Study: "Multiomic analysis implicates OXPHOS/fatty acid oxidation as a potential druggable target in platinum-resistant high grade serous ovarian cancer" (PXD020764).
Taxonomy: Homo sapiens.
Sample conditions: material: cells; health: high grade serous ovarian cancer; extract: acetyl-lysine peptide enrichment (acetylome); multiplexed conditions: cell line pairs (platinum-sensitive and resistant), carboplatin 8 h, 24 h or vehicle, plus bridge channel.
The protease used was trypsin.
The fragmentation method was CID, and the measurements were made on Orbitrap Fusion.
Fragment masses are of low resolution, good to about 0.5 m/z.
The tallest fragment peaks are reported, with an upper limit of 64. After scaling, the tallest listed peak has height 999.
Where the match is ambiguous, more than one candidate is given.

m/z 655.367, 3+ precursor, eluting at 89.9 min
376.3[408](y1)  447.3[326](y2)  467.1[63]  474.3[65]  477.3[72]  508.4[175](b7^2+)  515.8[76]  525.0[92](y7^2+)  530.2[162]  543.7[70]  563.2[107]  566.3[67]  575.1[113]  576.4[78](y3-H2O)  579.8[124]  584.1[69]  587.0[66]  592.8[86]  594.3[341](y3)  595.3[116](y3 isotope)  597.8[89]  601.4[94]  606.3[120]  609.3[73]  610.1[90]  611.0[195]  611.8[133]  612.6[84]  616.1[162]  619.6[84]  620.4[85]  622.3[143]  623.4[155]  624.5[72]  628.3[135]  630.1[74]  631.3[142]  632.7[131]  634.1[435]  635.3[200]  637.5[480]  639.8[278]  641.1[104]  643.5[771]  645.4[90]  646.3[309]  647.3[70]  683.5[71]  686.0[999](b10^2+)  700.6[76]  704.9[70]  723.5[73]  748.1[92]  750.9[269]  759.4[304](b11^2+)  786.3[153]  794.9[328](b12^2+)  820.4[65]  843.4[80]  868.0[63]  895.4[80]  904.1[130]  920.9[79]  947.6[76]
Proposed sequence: (+229.16)-DNQLSEVANK(+42.01)FAK(+229.16) (prob. 99%)
Modifications: a TMT 6/10/11-plex tag on the N-terminus, acetylation on K10 and a TMT 6/10/11-plex tag on K13 | Explained intensity: 30% | Backbone bonds with an ion: 5 of 12 | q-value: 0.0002 | Precursor neutral mass: 1963.079 Da